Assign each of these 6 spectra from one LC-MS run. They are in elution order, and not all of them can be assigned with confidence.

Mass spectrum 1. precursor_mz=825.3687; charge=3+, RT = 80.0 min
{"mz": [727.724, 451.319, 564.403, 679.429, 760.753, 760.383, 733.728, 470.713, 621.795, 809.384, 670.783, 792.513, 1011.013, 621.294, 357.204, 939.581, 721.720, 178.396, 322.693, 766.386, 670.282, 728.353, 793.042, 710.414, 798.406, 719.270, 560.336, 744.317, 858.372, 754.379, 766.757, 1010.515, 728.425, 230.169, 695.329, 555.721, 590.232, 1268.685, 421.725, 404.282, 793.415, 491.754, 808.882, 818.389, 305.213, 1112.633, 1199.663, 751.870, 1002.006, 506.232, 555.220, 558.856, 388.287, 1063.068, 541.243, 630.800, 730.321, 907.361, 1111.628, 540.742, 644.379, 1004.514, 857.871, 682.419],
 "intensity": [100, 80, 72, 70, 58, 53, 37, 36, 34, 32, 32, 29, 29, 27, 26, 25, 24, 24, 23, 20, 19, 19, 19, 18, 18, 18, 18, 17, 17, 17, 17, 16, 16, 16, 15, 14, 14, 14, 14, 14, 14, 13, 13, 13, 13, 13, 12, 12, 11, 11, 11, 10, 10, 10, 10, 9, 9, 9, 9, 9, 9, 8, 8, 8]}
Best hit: [TMTpro]-RNS[Phospho]S[Phospho]EASS[Phospho]GDFLDLK[TMTpro]
P(correct): 50%
Lower-ranked matches: [TMTpro]-RNS[Phospho]S[Phospho]EAS[Phospho]SGDFLDLK[TMTpro] [50%]
Positional isomers that this scan does not fully resolve.
Source protein: Jupiter microtubule associated homolog 1 (JPT1, Q9UK76)
Location: 85-99
Assigned peaks for the first candidate: [(451.319, "y1"), (564.403, "y2"), (679.429, "y3"), (470.713, "b5-H3PO4++"), (792.513, "y4"), (939.581, "y5"), (322.693, "b3-H3PO4++"), (719.270, "b10-H3PO4++"), (858.372, "y12-H2O++ isotope"), (555.721, "b6++ isotope"), (305.213, "cleaved tag"), (506.232, "b6-H3PO4++"), (555.220, "b6++"), (1111.628, "y7"), (644.379, "b3-H3PO4"), (857.871, "y12-H2O++")]

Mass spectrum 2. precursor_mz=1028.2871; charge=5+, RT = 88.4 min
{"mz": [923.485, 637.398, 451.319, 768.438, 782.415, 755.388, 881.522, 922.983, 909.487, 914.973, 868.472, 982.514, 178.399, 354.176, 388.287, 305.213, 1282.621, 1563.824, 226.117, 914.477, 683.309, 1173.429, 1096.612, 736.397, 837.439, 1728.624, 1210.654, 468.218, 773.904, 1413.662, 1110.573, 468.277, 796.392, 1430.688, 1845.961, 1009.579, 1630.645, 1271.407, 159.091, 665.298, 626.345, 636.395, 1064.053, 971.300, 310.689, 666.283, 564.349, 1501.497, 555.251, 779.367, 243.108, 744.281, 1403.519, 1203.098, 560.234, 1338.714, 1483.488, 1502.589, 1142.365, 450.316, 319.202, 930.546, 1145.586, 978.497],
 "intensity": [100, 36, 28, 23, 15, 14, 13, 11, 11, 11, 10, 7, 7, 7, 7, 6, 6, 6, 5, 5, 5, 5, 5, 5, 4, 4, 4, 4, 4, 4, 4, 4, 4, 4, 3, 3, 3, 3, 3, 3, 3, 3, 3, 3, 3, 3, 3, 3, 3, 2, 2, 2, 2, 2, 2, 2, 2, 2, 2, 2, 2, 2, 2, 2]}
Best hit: [TMTpro]-YGTELNQGDMK[TMTpro]PPSYDS[Phospho]DEGNETEVQPQQNSQLMWK[TMTpro] isolated at M+1
P(correct): 55%
Lower-ranked matches: [TMTpro]-YGTELNQGDMK[TMTpro]PPSYDSDEGNET[Phospho]EVQPQQNSQLMWK[TMTpro] isolated at M+1 [35%]
Positional isomers that this scan does not fully resolve.
Source protein: Striatin (STRN, O43815)
Location: 121-156
Assigned peaks for the first candidate: [(923.485, "b11++"), (637.398, "y2"), (451.319, "y1"), (768.438, "y3"), (782.415, "y10++"), (755.388, "b4"), (881.522, "y4"), (914.973, "b11-NH3++"), (868.472, "b5"), (982.514, "b6"), (354.176, "int. QPQ"), (305.213, "cleaved tag"), (1282.621, "b9"), (1563.824, "y10"), (226.117, "int. QP"), (914.477, "b11-H2O++"), (683.309, "int. PQQNSQ"), (1096.612, "y6"), (736.397, "int. GDMK[TMTpro]"), (837.439, "y11-H2O++"), (1210.654, "y7"), (468.218, "int. PQQN"), (773.904, "y10-NH3++"), (1413.662, "b10"), (1110.573, "b7"), (468.277, "b1"), (1845.961, "b11"), (1009.579, "y5"), (159.091, "imm W"), (626.345, "b3"), (1064.053, "b14++"), (310.689, "y2-NH3++"), (564.349, "int. MK[TMTpro]"), (555.251, "int. PQQNS"), (243.108, "int. NQ"), (1203.098, "b16++"), (560.234, "int. PPSYD"), (1338.714, "y8"), (319.202, "y2++"), (1145.586, "b15++")]

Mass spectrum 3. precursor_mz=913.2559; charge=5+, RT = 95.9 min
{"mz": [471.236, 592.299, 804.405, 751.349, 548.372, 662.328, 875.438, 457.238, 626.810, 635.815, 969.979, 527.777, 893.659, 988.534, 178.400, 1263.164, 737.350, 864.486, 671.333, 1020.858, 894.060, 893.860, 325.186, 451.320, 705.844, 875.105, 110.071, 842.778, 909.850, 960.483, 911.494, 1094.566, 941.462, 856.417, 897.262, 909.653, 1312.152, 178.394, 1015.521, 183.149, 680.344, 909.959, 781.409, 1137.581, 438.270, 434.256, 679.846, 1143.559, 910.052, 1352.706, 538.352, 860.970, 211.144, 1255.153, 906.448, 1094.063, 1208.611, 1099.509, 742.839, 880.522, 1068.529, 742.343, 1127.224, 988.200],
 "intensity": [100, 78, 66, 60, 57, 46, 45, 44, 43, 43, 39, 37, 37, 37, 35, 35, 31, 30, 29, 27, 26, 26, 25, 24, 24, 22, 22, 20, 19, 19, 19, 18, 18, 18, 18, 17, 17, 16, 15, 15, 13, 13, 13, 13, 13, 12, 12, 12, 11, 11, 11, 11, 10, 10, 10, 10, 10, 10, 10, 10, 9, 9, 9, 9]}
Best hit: [TMTpro]-EGPTDHLESAC[Carbamidomethyl]PLNLPLQNNHTAADMYLSPVRS[Phospho]PK[TMTpro] isolated at M+1
P(correct): 60%
Lower-ranked matches: [TMTpro]-EGPTDHLESAC[Carbamidomethyl]PLNLPLQNNHTAADMYLS[Phospho]PVRSPK[TMTpro] isolated at M+1 [25%]; [TMTpro]-EGPTDHLESAC[Carbamidomethyl]PLNLPLQNNHTAADMY[Phospho]LSPVRSPK[TMTpro] isolated at M+1 [5%]
Positional isomers that this scan does not fully resolve.
Source protein: Retinoblastoma-associated protein (RB1, P06400)
Location: 580-614
Assigned peaks for the first candidate: [(471.236, "b6++"), (592.299, "b8++"), (804.405, "b5"), (751.349, "b11++"), (548.372, "y2"), (662.328, "b10-H2O++"), (875.438, "y20+++ isotope"), (626.810, "b9-H2O++"), (635.815, "b9++"), (969.979, "b15++"), (527.777, "b7++"), (1263.164, "y20-H3PO4++"), (671.333, "b10++"), (1020.858, "y24+++"), (325.186, "int. PLN"), (451.320, "y1"), (875.105, "y20+++"), (110.071, "imm H"), (909.850, "precursor-NH3^5 isotope"), (960.483, "y14++"), (911.494, "y14-H3PO4++"), (1094.566, "y17-H3PO4++ isotope"), (941.462, "b6"), (856.417, "b13++"), (909.653, "precursor-NH3^5"), (1312.152, "y20++"), (183.149, "int. PL-CO"), (909.959, "y13++"), (781.409, "y10++"), (438.270, "int. PLNL"), (434.256, "b1"), (910.052, "precursor-NH3^5 2nd isotope"), (860.970, "y13-H3PO4++"), (211.144, "int. PL"), (1094.063, "y17-H3PO4++"), (742.839, "b11-H2O++ isotope"), (742.343, "b11-H2O++")]

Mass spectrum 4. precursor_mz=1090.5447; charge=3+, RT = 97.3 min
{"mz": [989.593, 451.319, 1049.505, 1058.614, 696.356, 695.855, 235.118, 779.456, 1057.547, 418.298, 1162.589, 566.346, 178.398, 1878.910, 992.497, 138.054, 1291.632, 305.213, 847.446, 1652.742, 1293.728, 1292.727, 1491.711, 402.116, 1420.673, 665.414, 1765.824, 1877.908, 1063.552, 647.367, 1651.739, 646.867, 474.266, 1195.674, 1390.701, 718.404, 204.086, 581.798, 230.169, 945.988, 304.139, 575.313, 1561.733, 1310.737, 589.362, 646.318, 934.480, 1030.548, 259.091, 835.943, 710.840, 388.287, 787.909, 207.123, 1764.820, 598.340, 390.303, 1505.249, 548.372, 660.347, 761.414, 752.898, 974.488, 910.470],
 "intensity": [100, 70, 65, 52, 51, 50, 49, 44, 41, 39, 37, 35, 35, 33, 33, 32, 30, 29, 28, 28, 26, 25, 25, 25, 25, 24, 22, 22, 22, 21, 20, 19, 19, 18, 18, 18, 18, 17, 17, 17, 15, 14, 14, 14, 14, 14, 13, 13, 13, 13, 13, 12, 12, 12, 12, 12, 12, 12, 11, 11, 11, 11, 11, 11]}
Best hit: [TMTpro]-IGNEESDLEEAC[Carbamidomethyl]ILPHS[Phospho]PINVDK[TMTpro] isolated at M+2
P(correct): 99%
Cleavages seen: 18 of 22
Order taken from the database: G2-N3, P15-S17, P18-I19
Assigned peaks: [(989.593, "y6"), (451.319, "y1"), (1049.505, "b7"), (1058.614, "y7-H3PO4"), (696.356, "y9++ isotope"), (695.855, "y9++"), (235.118, "int. PH"), (779.456, "y4"), (418.298, "b1"), (1162.589, "b8"), (566.346, "y2"), (1878.910, "b14 isotope"), (1291.632, "b9"), (305.213, "cleaved tag"), (847.446, "b5"), (1652.742, "b12 isotope"), (1293.728, "y9-H3PO4 isotope"), (1292.727, "y9-H3PO4"), (1491.711, "b11"), (402.116, "int. PHS[Phospho]"), (1420.673, "b10"), (665.414, "y3"), (1765.824, "b13 isotope"), (1877.908, "b14"), (647.367, "y9-H3PO4++ isotope"), (1651.739, "b12"), (646.867, "y9-H3PO4++"), (1195.674, "y8-H3PO4"), (1390.701, "y9"), (718.404, "b4"), (589.362, "b3"), (934.480, "b6"), (259.091, "int. EE"), (207.123, "int. PH-CO"), (1764.820, "b13"), (598.340, "y8-H3PO4++"), (390.303, "a1")]

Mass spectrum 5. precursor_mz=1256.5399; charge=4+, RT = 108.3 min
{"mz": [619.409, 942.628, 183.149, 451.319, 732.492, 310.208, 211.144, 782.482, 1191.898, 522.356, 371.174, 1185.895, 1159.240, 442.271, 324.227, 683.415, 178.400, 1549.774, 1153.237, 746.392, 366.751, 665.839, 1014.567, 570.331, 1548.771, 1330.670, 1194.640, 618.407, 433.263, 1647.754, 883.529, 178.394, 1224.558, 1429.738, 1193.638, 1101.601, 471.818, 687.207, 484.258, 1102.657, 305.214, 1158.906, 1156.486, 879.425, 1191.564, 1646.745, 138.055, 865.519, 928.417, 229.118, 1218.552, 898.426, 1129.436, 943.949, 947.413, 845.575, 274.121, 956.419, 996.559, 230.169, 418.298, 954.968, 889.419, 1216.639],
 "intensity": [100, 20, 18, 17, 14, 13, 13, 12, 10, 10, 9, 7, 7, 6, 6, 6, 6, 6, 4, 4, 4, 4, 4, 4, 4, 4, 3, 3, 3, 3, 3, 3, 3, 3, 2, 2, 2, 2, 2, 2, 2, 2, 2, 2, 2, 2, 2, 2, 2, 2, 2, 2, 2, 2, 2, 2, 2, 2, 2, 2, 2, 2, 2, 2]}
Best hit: [TMTpro]-HQIVTMSNDVS[Phospho]EEES[Phospho]EEEEEDS[Phospho]DEEEVELC[Carbamidomethyl]PILPAK[TMTpro]
P(correct): 70%
Assigned peaks: [(619.409, "y3"), (942.628, "y6"), (183.149, "int. PI-CO"), (451.319, "y1"), (732.492, "y4"), (310.208, "y3++"), (211.144, "int. PI"), (782.482, "b4"), (522.356, "y2"), (371.174, "int. LC[Carbamidomethyl]P"), (442.271, "b1"), (324.227, "int. PIL"), (683.415, "b3"), (366.751, "y4++"), (665.839, "b9++"), (1014.567, "b6"), (570.331, "b2"), (1330.670, "b9"), (433.263, "b5-H2O++"), (883.529, "b5"), (1429.738, "b10"), (1101.601, "b7"), (471.818, "y6++"), (484.258, "int. LC[Carbamidomethyl]PI"), (1102.657, "y7"), (305.214, "cleaved tag"), (865.519, "b5-H2O"), (229.118, "int. EV"), (845.575, "y5"), (274.121, "int. LC[Carbamidomethyl]"), (996.559, "b6-H2O")]

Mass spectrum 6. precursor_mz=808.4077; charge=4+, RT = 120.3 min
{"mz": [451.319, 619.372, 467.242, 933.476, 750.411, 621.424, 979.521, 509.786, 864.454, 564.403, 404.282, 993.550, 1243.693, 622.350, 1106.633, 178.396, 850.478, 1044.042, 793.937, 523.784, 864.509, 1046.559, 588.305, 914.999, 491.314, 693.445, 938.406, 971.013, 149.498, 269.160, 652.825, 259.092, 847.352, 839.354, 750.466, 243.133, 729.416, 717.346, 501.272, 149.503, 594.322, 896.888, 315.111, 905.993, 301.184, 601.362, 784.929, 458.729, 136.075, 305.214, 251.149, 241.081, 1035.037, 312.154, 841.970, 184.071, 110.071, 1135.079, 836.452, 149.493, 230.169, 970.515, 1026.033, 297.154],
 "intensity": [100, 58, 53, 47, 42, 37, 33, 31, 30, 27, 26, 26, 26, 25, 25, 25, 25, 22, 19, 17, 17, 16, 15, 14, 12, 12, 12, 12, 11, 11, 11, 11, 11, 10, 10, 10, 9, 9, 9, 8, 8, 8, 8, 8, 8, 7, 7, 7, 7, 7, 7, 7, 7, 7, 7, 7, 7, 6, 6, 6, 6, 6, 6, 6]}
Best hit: [TMTpro]-VSQMNS[Phospho]LEQ[Deamidated]ELETIHLENEGLK[TMTpro]
P(correct): 90%
Cleavages seen: 19 of 21
Source protein: Ninein (NIN, Q8N4C6)
Location: 1926-1947
Order taken from the database: S6-L7, T13-I14
Assigned peaks: [(451.319, "y1"), (619.372, "b3"), (933.476, "b6-H3PO4"), (750.411, "b4"), (621.424, "y3"), (979.521, "y14++"), (864.454, "b5"), (564.403, "y2"), (404.282, "b1"), (993.550, "y6"), (1243.693, "y8"), (622.350, "y8++"), (1106.633, "y7"), (850.478, "y12++"), (1044.042, "y15++"), (793.937, "y11++"), (864.509, "y5"), (1046.559, "b7-H3PO4"), (914.999, "y13++"), (491.314, "b2"), (971.013, "y14-NH3++"), (259.092, "int. EQ[Deamidated]"), (750.466, "y4"), (243.133, "int. LE"), (729.416, "y10++"), (905.993, "y13-H2O++"), (601.362, "b3-H2O"), (784.929, "y11-H2O++"), (305.214, "cleaved tag"), (251.149, "int. IH"), (241.081, "int. EQ[Deamidated]-H2O"), (1035.037, "y15-H2O++"), (841.970, "y12-NH3++"), (110.071, "imm H"), (970.515, "y14-H2O++")]

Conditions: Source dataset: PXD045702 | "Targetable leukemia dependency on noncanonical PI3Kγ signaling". The sample under study is from Homo sapiens. Recorded for this sample: extract: phosphopeptide enrichment (Fe-NTA). The proteins had been digested by trypsin. Note that the data were acquired on Orbitrap Fusion Lumos with HCD fragmentation.